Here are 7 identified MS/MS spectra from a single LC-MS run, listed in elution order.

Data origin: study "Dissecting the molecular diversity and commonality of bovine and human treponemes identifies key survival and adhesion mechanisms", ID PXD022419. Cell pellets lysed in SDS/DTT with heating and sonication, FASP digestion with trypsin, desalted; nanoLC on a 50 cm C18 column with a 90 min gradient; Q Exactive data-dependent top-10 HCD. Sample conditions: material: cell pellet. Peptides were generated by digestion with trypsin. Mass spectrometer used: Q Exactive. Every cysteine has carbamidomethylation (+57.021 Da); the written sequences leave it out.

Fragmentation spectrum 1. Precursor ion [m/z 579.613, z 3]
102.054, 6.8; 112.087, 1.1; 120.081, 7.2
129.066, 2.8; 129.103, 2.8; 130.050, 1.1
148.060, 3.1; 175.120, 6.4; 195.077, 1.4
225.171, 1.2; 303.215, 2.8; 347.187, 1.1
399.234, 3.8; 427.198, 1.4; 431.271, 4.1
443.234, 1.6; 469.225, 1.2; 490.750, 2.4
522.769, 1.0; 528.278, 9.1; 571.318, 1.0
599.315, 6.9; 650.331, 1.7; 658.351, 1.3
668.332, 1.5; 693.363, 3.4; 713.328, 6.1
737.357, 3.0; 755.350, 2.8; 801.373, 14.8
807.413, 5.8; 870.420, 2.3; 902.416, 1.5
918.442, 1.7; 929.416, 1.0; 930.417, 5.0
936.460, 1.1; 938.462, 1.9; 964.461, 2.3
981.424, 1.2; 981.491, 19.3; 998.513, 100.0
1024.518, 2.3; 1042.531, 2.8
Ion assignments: imm E = 102.054; imm R-17 = 112.087; imm F = 120.081; y1 = 175.120; y2 = 303.215; y5(2+) = 347.187; b3 = 399.234; y3 = 431.271; b4 = 528.278; a5 = 571.318; b5 = 599.315; b6-18 = 668.332; y5 = 693.363; b7 = 801.373; y6 = 807.413; a8 = 902.416; y7-18 = 918.442; b8 = 930.417; y7 = 936.460
Best hit: RIEEASDENDFQKR (99%)

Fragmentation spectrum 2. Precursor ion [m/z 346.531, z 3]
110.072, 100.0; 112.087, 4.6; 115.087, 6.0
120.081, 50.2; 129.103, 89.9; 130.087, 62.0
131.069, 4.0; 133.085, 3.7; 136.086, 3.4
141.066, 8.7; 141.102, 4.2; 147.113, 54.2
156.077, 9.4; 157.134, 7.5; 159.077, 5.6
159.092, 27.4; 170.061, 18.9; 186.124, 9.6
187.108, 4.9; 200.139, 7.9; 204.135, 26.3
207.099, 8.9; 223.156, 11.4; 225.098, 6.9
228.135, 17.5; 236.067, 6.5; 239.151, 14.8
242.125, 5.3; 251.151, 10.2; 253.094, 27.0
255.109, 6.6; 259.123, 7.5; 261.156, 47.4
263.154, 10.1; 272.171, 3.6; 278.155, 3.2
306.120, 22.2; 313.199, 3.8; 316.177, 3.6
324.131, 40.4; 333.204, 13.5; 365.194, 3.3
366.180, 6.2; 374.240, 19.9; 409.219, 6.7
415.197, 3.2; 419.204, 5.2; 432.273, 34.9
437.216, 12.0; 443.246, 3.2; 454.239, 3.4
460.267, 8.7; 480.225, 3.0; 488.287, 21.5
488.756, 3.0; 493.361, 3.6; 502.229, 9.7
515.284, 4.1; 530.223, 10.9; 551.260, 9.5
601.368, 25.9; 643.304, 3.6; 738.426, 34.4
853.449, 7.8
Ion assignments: imm H = 110.072; y1-18 = 129.103; y1-17 = 130.087; y1 = 147.113; a2 = 157.134; y2-18 = 186.124; y2-17 = 187.108; internal-LN-28 = 200.139; y2 = 204.135; internal-HL-28 = 223.156; internal-DH-28 = 225.098; internal-LN = 228.135; internal-HL = 251.151; internal-DH = 253.094; y3 = 261.156; internal-ADH = 324.131; internal-HLN = 365.194; internal-DHL = 366.180; y4 = 374.240; a4 = 409.219; b4-18 = 419.204; b4 = 437.216; y9-17(2+) = 454.239; y5 = 488.287; y6 = 601.368; y7 = 738.426; y8 = 853.449
Best hit: IADHLNLGGK (99%)

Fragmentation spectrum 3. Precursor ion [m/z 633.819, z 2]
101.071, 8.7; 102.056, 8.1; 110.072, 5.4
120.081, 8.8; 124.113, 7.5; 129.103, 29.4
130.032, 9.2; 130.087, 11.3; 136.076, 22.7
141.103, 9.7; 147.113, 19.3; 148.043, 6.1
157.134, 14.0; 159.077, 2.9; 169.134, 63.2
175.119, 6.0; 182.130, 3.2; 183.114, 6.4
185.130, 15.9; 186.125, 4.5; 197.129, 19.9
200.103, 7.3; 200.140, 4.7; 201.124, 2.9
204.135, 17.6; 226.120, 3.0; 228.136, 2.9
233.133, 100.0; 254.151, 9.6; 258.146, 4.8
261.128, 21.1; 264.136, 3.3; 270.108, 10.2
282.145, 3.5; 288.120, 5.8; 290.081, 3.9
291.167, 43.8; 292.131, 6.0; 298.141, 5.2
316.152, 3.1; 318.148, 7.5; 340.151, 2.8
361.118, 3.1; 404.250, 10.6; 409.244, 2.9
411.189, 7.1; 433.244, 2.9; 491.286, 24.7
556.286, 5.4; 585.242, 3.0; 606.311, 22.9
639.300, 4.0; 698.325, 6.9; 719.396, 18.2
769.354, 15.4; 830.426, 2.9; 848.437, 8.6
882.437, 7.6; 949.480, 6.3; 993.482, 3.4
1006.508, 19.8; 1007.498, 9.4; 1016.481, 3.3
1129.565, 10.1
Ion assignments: imm E = 102.056; y1-18 = 129.103; y1-17 = 130.087; y1 = 147.113; internal-GT = 159.077; internal-SL-18 = 183.114; y2-18 = 186.125; b2-64 = 197.129; internal-SL = 201.124; y2 = 204.135; a2 = 233.133; b3-64 = 254.151; internal-LSG = 258.146; b2 = 261.128; internal-GTE-18 = 270.108; internal-GTE = 288.120; y3 = 291.167; internal-IDS-18 = 298.141; internal-IDS = 316.152; b3 = 318.148; y4 = 404.250; y5 = 491.286; y6 = 606.311; y7 = 719.396; y8-18 = 830.426; y8 = 848.437; y9 = 949.480; y10 = 1006.508
Best hit: M(+15.99)LGTEIDSLSGK (99%)

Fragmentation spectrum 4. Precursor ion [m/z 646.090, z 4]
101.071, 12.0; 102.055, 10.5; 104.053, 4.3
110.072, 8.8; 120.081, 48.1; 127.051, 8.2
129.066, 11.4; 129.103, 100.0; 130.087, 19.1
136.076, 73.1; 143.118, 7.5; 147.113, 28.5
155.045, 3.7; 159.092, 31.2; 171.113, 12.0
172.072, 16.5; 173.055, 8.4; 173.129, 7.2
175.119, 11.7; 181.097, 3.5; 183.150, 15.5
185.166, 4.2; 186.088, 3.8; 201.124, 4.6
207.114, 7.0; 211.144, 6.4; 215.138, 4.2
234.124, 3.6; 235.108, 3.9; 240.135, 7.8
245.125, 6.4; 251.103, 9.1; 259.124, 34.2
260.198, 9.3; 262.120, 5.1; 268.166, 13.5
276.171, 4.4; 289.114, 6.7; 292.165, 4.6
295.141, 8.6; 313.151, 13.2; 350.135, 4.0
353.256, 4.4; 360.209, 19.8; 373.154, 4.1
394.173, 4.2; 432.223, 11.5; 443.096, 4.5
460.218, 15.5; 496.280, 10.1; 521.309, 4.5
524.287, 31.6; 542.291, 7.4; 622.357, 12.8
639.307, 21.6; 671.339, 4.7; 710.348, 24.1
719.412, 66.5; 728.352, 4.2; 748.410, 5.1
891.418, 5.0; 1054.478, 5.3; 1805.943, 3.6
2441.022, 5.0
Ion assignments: imm Q = 101.071; imm E = 102.055; imm F = 120.081; y1-18 = 129.103; y1-17 = 130.087; imm Y = 136.076; internal-LG-28 = 143.118; y1 = 147.113; b2-17 = 155.045; internal-LG = 171.113; b2 = 172.072; internal-DG = 173.055; internal-PL-28 = 183.150; internal-GQ = 186.088; internal-PL = 211.144; internal-NF-28 = 234.124; y2 = 260.198; internal-NF = 262.120; internal-PLG = 268.166; internal-YK = 292.165; internal-PTN-18 = 295.141; internal-PTN = 313.151; internal-EGY = 350.135; y6(2+) = 360.209; internal-PTNF = 460.218; internal-PLGLD = 496.280; y4 = 521.309; b5-18 = 524.287; b5 = 542.291; y5 = 622.357; b6 = 671.339; b7-18 = 710.348; y6 = 719.412; b7 = 728.352; b8 = 891.418; b9 = 1054.478
Best hit: GNEKLEGYYKPLGLDGQPTNFLK (99%)

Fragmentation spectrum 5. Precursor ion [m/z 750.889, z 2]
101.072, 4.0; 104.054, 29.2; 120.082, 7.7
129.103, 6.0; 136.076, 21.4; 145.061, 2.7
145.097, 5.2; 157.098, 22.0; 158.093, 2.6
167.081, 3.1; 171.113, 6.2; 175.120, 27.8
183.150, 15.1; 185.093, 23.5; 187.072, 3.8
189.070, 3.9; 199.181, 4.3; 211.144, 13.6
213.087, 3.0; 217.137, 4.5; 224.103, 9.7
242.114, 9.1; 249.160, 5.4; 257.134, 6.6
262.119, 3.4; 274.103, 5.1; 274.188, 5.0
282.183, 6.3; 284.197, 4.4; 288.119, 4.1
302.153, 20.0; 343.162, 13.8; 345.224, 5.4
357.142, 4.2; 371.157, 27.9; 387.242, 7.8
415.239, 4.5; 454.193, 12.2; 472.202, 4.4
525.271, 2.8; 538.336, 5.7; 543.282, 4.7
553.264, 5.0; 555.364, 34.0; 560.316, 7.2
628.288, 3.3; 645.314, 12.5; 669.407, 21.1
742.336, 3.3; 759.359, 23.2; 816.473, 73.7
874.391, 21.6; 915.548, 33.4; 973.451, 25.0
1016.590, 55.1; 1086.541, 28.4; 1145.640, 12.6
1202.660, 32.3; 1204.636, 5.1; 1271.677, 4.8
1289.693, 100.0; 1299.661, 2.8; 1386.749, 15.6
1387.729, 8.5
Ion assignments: imm Q = 101.072; imm M = 104.054; y1-17 = 158.093; b2 = 171.113; y1 = 175.120; b3 = 302.153; a4 = 387.242; b4 = 415.239; y5-17 = 628.288; y5 = 645.314; y6-17 = 742.336; y6 = 759.359; y7 = 874.391; y8 = 973.451; y9 = 1086.541
Best hit: LGMILVDNPMQNR (99%)
Likely also present: IPSGETVFNPLAVR/2 at m/z 750.42, with b2 = 211.144; y2 = 274.188; y3 = 345.224; y5 = 555.364; y6 = 669.407; y7 = 816.473; y8 = 915.548; y9 = 1016.590; y10 = 1145.640; y11 = 1202.660; y12 = 1289.693; y13 = 1386.749

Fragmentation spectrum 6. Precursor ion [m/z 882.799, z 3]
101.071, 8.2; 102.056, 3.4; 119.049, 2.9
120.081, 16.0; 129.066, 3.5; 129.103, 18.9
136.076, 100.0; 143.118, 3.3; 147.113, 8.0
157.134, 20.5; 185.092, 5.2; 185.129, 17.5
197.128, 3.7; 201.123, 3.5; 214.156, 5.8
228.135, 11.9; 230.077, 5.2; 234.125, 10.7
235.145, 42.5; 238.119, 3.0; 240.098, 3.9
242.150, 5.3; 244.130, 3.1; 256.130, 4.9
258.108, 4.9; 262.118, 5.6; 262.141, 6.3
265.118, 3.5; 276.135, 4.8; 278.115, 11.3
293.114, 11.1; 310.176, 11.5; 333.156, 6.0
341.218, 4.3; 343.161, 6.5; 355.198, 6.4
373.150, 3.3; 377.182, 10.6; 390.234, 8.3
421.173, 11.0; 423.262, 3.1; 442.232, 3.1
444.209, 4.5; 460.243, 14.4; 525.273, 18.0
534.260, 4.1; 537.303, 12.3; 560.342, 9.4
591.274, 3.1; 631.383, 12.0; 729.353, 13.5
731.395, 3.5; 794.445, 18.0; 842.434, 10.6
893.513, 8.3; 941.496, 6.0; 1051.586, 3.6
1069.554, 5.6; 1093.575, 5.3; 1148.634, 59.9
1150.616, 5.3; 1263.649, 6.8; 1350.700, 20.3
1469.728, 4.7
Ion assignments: imm Q = 101.071; imm E = 102.056; y1-18 = 129.103; imm Y = 136.076; y1 = 147.113; y2-18 = 244.130; b5-18(2+) = 256.130; y2 = 262.141; internal-LVQ = 341.218; y4-18 = 442.232; y4 = 460.243; b7 = 729.353; y7 = 731.395; b8 = 842.434; b9 = 941.496; b10 = 1069.554; y13 = 1350.700
Best hit: RGSIDAELVQLNASIANYASLPTDK (90%)
Likely also present: VYNFAGLYEQISDPSAVYAGIKDK/3 at m/z 883.45, with b3 = 377.182; y3 = 390.234; y5 = 560.342; y6 = 631.383; y7 = 794.445; y8 = 893.513; y10 = 1051.586; y11 = 1148.634

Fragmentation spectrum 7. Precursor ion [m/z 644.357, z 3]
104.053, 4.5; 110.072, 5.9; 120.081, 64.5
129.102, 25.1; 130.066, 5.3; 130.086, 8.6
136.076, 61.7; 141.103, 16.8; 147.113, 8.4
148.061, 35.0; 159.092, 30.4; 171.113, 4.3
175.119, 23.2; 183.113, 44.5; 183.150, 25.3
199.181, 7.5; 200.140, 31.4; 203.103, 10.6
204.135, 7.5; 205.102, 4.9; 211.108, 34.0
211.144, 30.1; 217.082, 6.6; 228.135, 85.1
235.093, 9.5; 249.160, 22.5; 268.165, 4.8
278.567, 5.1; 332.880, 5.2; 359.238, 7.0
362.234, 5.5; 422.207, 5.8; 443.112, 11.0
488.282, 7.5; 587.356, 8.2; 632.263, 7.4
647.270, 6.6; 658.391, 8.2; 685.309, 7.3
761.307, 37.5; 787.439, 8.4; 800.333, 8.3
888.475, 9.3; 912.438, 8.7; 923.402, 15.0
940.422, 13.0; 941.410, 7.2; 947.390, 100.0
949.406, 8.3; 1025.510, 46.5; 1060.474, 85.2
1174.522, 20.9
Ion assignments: imm Y = 136.076; y1 = 175.119; a2 = 249.160; y3 = 359.238; y4 = 488.282; y5 = 587.356; y6 = 658.391; y7 = 787.439; y8 = 888.475
Best hit: YIPIIGVDATTEAVEAIR (90%)